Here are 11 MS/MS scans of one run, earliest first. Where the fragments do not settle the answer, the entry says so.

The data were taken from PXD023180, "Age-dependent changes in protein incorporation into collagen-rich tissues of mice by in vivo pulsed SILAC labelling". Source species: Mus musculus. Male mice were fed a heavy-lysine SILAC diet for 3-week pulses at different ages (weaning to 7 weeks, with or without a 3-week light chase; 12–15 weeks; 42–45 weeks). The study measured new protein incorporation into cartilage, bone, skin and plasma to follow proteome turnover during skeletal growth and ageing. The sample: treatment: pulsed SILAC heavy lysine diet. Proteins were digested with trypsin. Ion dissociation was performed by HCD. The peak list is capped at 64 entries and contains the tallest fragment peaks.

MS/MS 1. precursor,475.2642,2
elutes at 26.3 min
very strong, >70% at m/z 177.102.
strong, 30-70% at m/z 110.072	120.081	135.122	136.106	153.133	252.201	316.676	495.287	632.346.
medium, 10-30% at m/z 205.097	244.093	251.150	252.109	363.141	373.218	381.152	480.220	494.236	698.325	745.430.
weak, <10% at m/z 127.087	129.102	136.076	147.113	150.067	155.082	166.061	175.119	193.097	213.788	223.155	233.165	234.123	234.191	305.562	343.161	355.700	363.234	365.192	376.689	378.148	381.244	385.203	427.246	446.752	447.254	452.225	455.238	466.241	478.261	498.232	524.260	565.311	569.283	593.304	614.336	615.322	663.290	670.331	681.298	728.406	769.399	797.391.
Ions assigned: y1 153.133, y2 252.201, y3 381.244, y4 495.287, y5 632.346, y5(2+) 316.676, y6 745.430, y6(2+) 373.218, y7(2+) 446.752, b2 205.097, b4 455.238, b5 569.283, b6 698.325, b7 797.391, y1-H2O 135.122, y1-NH3 136.106, y2-H2O 234.191, y3-H2O 363.234, y4-NH3 478.261, y5-H2O 614.336, y5-NH3 615.322, y6-NH3 728.406, b6-NH3 681.298, a2 177.102, a4 427.246, a6 670.331, a7 769.399, int LH-CO 223.155, int NE 244.093, int LH 251.150, int HN 252.109, int NEV 343.161, int HNE-H2O 363.141, int LHN 365.192, int HNE 381.152, int HNEV 480.220, int LHNE 494.236, immonium H 110.072, immonium F 120.081
Call: GFLHNEVK[+6.0201] [confident, 99%]
Chemical formula: C37[13C]6H66N12O12
Bonds covered: 7 of 7
From protein: Proteoglycan 4 (Prg4, Q9JM99)
Measured neutral mass: 948.514 Da
Stretches of unproven order: none

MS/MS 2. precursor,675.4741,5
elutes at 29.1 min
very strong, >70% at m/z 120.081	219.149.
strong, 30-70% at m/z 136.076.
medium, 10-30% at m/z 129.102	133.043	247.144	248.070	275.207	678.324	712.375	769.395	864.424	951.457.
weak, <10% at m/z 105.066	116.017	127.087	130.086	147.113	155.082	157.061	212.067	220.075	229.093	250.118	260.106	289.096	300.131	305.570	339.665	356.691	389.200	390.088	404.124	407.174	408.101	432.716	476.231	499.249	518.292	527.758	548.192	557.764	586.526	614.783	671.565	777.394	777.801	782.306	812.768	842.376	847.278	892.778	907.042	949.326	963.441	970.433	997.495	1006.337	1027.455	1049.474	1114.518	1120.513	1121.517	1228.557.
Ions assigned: y1 147.113, y2 275.207, y4 518.292, y5 678.324, y5(2+) 339.665, y6 777.394, y6(2+) 389.200, y7 864.424, y7(2+) 432.716, y8 951.457, y8(2+) 476.231, y9 1114.518, y9(2+) 557.764, y10 1228.557, y10(2+) 614.783, b2 247.144, b3 407.174, y1-H2O 129.102, y1-NH3 130.086, a2 219.149, int C[+57.0215]S-CO 220.075, int C[+57.0215]S 248.070, int VC[+57.0215] 260.106, int C[+57.0215]Q 289.096, int C[+57.0215]SC[+57.0215]-H2O 390.088, int C[+57.0215]QD 404.124, int C[+57.0215]SC[+57.0215] 408.101, int C[+57.0215]C[+57.0215]IN 548.192, immonium F 120.081, immonium C(cam) 133.043, immonium Y 136.076
Call: FVC[+57.0215]SC[+57.0215]ADDC[+57.0215]KTHNDC[+57.0215]C[+57.0215]INYSSVC[+57.0215]QDKK picked at isotope +2 [probable, 90%]
Chemical formula: C133H207N41O50S6
Bonds covered: 11 of 26
From protein: Ectonucleotide pyrophosphatase/phosphodiesterase family member 1 (Enpp1, P06802)
Measured neutral mass: 3372.334 Da (M+2 peak)
Stretches of unproven order: F1-V2, S4-I17, Q24-D25

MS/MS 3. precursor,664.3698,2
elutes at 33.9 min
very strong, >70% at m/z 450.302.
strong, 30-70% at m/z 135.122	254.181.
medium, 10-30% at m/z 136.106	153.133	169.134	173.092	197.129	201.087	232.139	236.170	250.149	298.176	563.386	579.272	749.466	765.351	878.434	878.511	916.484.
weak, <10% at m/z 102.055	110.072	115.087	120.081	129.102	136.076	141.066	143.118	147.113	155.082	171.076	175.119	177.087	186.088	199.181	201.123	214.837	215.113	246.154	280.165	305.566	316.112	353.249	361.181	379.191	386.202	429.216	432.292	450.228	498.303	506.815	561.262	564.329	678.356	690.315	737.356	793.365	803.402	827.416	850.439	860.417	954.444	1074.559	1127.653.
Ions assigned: y1 153.133, y2 254.181, y3 353.249, y4 450.302, y5 563.386, y6 749.466, y7 878.511, y8(2+) 506.815, y9 1127.653, y9(2+) 564.329, b2 201.087, b3 316.112, b4 450.228, b5 579.272, b6 765.351, b7 878.434, b9 1074.559, y1-H2O 135.122, y1-NH3 136.106, y2-H2O 236.170, y4-H2O 432.292, y8-NH3(2+) 498.303, b5-H2O 561.262, b7-H2O 860.417, a2 173.092, a6 737.356, a7 850.439, int PV-CO 169.134, int PV 197.129, int VT 201.123, int DK[+6.0201] 250.149, int PVT-H2O 280.165, int PVT 298.176, int EDK[+6.0201]-H2O 361.181, int EDK[+6.0201] 379.191, int EWI 429.216, immonium E 102.055
Call: AEDK[+6.0201]EWIPVTK[+6.0201] [confident, 99%]
Chemical formula: C48[13C]12H94N14O19
Bonds covered: 9 of 10
From protein: Small ribosomal subunit protein uS5 (Rps2, P25444)
Measured neutral mass: 1326.725 Da
Stretches of unproven order: A1-E2

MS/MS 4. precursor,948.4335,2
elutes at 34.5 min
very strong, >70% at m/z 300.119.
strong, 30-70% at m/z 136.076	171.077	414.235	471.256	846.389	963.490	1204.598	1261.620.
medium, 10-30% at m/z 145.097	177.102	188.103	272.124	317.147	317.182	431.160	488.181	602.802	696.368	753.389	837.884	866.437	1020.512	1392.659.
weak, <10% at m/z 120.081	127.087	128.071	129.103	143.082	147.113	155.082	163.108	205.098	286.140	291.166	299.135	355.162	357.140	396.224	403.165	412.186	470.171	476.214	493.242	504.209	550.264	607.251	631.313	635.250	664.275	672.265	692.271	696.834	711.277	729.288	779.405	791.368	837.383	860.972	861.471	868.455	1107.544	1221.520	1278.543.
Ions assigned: y1 147.113, y3 317.182, y4 414.235, y5 471.256, y7 696.368, y8 753.389, y9 866.437, y10 963.490, y11 1020.512, y12 1107.544, y13 1204.598, y13(2+) 602.802, y14 1261.620, y14(2+) 631.313, y15 1392.659, y15(2+) 696.834, y18(2+) 846.389, b2 205.098, b5 504.209, b6 635.250, b7 692.271, y1-H2O 129.103, y4-H2O 396.224, y18-H2O(2+) 837.383, a2 177.102, a5 476.214, a6 607.251, a7 664.275, int GP-CO 127.087, int P[+15.9949]G-CO 143.082, int GP 155.082, int P[+15.9949]G 171.077, int GPSG 299.135, int P[+15.9949]GE 300.119, int SGPP[+15.9949] 355.162, int P[+15.9949]GEM 431.160, int P[+15.9949]GEMG 488.181, int PP[+15.9949]GPQ 493.242, int PP[+15.9949]GPQG 550.264, immonium F 120.081, y18-H2O(2+) 13C 837.884
Call: GFP[+15.9949]GEMGPSGPP[+15.9949]GPQGPP[+15.9949]GK [likely, 70%]
Measured neutral mass: 1894.852 Da

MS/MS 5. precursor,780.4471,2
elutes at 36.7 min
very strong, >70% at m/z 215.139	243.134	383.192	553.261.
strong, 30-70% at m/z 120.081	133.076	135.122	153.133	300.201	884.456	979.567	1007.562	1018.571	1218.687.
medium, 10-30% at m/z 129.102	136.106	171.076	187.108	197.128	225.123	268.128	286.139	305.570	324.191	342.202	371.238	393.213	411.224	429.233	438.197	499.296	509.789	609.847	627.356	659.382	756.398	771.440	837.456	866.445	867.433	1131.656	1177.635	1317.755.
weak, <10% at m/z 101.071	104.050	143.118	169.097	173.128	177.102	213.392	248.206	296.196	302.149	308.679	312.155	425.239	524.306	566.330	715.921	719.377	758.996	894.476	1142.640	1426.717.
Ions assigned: y1 153.133, y2 300.201, y3 371.238, y4 499.296, y5 627.356, y6 756.398, y7 884.456, y8 1018.571, y8(2+) 509.789, y9 1131.656, y9(2+) 566.330, y10 1218.687, y10(2+) 609.847, y11 1317.755, y11(2+) 659.382, y12(2+) 715.921, b2 243.134, b3 342.202, b4 429.233, y1-H2O 135.122, y1-NH3 136.106, y7-H2O 866.445, y7-NH3 867.433, b2-H2O 225.123, b3-H2O 324.191, b4-H2O 411.224, b5-H2O 524.306, a2 215.139, precursor-H2O(2+) 771.440, int VS-H2O 169.097, int VS 187.108, int LK[+6.0201] 248.206, immonium Q 101.071, immonium F 120.081
Call: ELVSLK[+6.0201]QEQQAFK[+6.0201] [confident, 99%]
Chemical formula: C57[13C]12H114N18O22
Bonds covered: 12 of 12
From protein: Cytoskeleton-associated protein 4 (Ckap4, Q8BMK4)
Measured neutral mass: 1558.880 Da
Stretches of unproven order: none

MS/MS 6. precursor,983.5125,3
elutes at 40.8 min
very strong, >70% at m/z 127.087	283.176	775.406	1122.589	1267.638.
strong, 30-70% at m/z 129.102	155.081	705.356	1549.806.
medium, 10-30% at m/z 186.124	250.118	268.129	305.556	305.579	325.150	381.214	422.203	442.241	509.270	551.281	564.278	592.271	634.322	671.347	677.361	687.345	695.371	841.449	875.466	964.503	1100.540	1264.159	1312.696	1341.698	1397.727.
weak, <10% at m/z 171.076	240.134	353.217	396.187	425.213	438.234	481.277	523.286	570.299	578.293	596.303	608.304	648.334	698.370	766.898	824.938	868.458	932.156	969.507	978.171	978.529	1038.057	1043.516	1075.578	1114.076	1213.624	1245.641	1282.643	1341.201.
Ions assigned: y4 442.241, y6 570.299, y7 671.347, y9 841.449, y10 969.507, y13 1267.638, y13(2+) 634.322, y14(2+) 698.370, y16 1549.806, y16(2+) 775.406, y17(2+) 824.938, y18(2+) 868.458, y24(2+) 1122.589, y27(2+) 1264.159, y28(2+) 1312.696, y29(2+) 1341.201, y30(2+) 1397.727, y30(3+) 932.156, y31(3+) 964.503, b2 155.081, b3 268.129, b4 325.150, b5 422.203, b7 592.271, b8 705.356, b12 1043.516, b13 1100.540, b14 1213.624, y4-NH3 425.213, y16-NH3(2+) 766.898, y24-NH3(2+) 1114.076, b3-H2O 250.118, b8-H2O 687.345, b15-H2O 1282.643, b28-NH3(2+) 1245.641, a2 127.087, a3 240.134, a7 564.278, a8 677.361, int P[+15.9949]G 171.076, int GK 186.124, int PGK 283.176, int PP[+15.9949]GI 381.214, int P[+15.9949]GPAG 396.187, int P[+15.9949]GPAGI 509.270, int P[+15.9949]GPP[+15.9949]GI 551.281, y29(2+) 13C 1341.698
Call: GPP[+15.9949]GPP[+15.9949]GIP[+15.9949]GPAGISVPGKP[+15.9949]GQQGLTGAP[+15.9949]GPR [likely, 65%]
Measured neutral mass: 2947.516 Da

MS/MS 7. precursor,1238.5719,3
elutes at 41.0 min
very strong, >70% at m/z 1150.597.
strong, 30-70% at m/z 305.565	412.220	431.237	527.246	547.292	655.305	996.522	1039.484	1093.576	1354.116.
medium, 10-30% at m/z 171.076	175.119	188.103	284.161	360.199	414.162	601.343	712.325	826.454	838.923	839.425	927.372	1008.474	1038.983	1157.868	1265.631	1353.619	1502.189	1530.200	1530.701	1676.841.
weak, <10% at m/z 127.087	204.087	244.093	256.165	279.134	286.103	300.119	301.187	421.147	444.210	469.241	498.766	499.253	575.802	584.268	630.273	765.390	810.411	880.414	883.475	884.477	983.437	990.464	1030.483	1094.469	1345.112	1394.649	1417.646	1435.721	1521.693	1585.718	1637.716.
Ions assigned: y1 175.119, y3 360.199, y4 431.237, y6 601.343, y8 826.454, y9 883.475, y10 996.522, y10(2+) 498.766, y11 1093.576, y11(2+) 547.292, y12 1150.597, y12(2+) 575.802, y13 1265.631, y21(2+) 990.464, y28(2+) 1353.619, y30(2+) 1417.646, y33(2+) 1530.200, b3 244.093, b5 414.162, b6 527.246, b7 655.305, b8 712.325, b10 880.414, b12 1008.474, y28-NH3(2+) 1345.112, y33-NH3(2+) 1521.693, a6 499.253, int P[+15.9949]G 171.076, int P[+15.9949]GL 284.161, int GDP[+15.9949] 286.103, int P[+15.9949]GE 300.119, int P[+15.9949]GLQ 412.220, int EKGE 444.210, int P[+15.9949]GLQG 469.241, y9 13C 884.477, y28(2+) 13C 1354.116, y33(2+) 13C 1530.701
Call: AGDP[+15.9949]GLQGPAGAP[+15.9949]GEKGEP[+15.9949]GDDGP[+15.9949]SGLDGPP[+15.9949]GPQGLAGQR [likely, 65%]; alternatively AGDP[+15.9949]GLQGP[+15.9949]AGAP[+15.9949]GEKGEP[+15.9949]GDDGPSGLDGPP[+15.9949]GPQGLAGQR [unlikely, 10%]
Measured neutral mass: 3712.694 Da

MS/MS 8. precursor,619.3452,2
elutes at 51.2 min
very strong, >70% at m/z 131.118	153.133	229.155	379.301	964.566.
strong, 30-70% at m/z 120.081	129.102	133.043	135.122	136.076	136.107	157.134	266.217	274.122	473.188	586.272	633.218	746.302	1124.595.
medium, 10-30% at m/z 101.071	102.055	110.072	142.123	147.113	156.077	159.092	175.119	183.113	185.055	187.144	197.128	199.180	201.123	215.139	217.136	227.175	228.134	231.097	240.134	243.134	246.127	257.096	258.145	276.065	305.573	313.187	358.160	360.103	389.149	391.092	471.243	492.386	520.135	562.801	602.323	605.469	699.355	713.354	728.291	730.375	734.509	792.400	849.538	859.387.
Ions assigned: y1 153.133, y2 266.217, y3 379.301, y4 492.386, y5 605.469, y6 734.509, y7 849.538, y8 964.566, y9 1124.595, y9(2+) 562.801, b2 274.122, b3 389.149, b5 633.218, b6 746.302, b7 859.387, y1-H2O 135.122, y1-NH3 136.107, b6-H2O 728.291, a2 246.127, int DEL 358.160, int DDE 360.103, int C[+57.0215]DD 391.092, int DELI 471.243, int DDEL 473.188, int C[+57.0215]DDE 520.135, immonium E 102.055, immonium C(cam) 133.043
Call: IC[+57.0215]DDELILIK[+6.0201] [confident, 99%]
Chemical formula: C48[13C]6H94N12O18S
Bonds covered: 9 of 9
Measured neutral mass: 1236.676 Da
Stretches of unproven order: none

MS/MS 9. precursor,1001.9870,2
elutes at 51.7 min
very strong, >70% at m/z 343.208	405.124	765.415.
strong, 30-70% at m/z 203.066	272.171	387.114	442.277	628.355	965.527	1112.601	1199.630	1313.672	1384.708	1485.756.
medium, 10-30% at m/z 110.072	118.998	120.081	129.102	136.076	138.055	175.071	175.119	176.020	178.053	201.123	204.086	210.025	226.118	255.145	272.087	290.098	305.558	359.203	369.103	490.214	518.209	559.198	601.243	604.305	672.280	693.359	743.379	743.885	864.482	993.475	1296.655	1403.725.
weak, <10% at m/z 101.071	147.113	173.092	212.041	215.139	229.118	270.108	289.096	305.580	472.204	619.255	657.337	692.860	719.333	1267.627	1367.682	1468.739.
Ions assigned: y1 175.119, y2 272.171, y3 343.208, y4 442.277, y5 628.355, y6 765.415, y7 864.482, y8 965.527, y9 1112.601, y10 1199.630, y11 1313.672, y11(2+) 657.337, y12 1384.708, y12(2+) 692.860, y13 1485.756, y13(2+) 743.379, b2 203.066, b3 290.098, b4 405.124, b5 518.209, b6 619.255, y2-NH3 255.145, y11-NH3 1296.655, y12-NH3 1367.682, y13-NH3 1468.739, b3-H2O 272.087, b4-H2O 387.114, b6-H2O 601.243, b7-H2O 672.280, a2 175.071, a5 490.214, precursor-NH3(2+) 993.475, int TA 173.092, int TV 201.123, int IT 215.139, int DI 229.118, immonium H 110.072, immonium F 120.081, y12(2+) 13C 693.359, y13(2+) 13C 743.885
Call: DSSDITANSFTVHWVAPR [confident, 99%]
Chemical formula: C88H131N25O29
Bonds covered: 16 of 17
From protein: Fibronectin (Fn1, P11276)
Measured neutral mass: 2001.959 Da
Stretches of unproven order: D1-S2

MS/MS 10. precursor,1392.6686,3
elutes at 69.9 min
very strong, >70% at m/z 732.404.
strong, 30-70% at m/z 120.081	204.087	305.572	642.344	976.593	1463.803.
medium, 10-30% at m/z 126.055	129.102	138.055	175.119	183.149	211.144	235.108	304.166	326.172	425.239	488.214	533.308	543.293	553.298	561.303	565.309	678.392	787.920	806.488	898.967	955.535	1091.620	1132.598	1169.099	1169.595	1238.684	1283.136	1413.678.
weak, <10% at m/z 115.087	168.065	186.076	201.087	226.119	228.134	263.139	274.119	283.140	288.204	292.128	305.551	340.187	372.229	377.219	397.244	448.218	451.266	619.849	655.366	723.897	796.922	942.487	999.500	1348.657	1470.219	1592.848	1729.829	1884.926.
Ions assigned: y1 175.119, y2 288.204, y3 451.266, y4 565.309, y5 678.392, y6 806.488, y8 976.593, y9 1091.620, y10 1238.684, y10(2+) 619.849, y11(2+) 655.366, y13 1463.803, y13(2+) 732.404, y14 1592.848, y14(2+) 796.922, y16(2+) 898.967, y17(2+) 942.487, y18(2+) 999.500, y21(2+) 1169.099, y24(2+) 1283.136, y25(2+) 1348.657, b3 304.166, b5 448.218, b6 561.303, y13-NH3(2+) 723.897, y14-H2O(2+) 787.920, b6-H2O 543.293, a2 129.102, a6 533.308, int PL-CO 183.149, int PL 211.144, int PGA 226.119, int LN 228.134, int FS 235.108, int C[+57.0215]I 274.119, int FSG 292.128, int PLE 340.187, int PGAFD 488.214, immonium F 120.081, y21(2+) 13C 1169.595
Call: GVFSGLRNMNC[+57.0215]IEMGGNPLENSGFEPGAFDGLKLNYLR picked at isotope +2 [unlikely, 35%]; alternatively GVFSGLRNMN[+0.9840]C[+57.0215]IEMGGNPLENSGFEPGAFDGLKLNYLR picked at isotope +1 [unlikely, 25%]; alternatively GVFSGLRN[+0.9840]MNC[+57.0215]IEMGGNPLENSGFEPGAFDGLKLNYLR picked at isotope +1 [unlikely, 25%]; alternatively GVFSGLRNMNC[+57.0215]IEMGGN[+0.9840]PLENSGFEPGAFDGLKLNYLR picked at isotope +1 [unlikely, 5%]
From protein: Biglycan (Bgn, P28653)
Measured neutral mass: 4174.984 Da (M+2 peak)

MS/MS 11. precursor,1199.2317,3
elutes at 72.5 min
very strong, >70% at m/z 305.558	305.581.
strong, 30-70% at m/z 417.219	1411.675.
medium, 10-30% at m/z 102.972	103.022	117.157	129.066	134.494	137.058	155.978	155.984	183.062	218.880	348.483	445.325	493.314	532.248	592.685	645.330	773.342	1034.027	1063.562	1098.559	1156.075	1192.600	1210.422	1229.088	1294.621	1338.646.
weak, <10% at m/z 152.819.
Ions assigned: y3 417.219, y4 532.248, y5 645.330, y9 1063.562, y10 1192.600, y17(2+) 1034.027, y21(2+) 1294.621, y23(2+) 1411.675, b2 129.066, b9 773.342
Call: AGAEGSSNVFSMFDQTQIQEFKEAFTVIDQNR picked at isotope +1 [probable, 90%]
Chemical formula: C156H236N42O54S
Bonds covered: 9 of 31
From protein: Myosin regulatory light chain 11 (Myl11, P97457)
Measured neutral mass: 3594.673 Da (M+1 peak)
Stretches of unproven order: A1-G2, A3-V9, F10-S11, M12-Q15, T16-K22, A24-V27, Q30-R32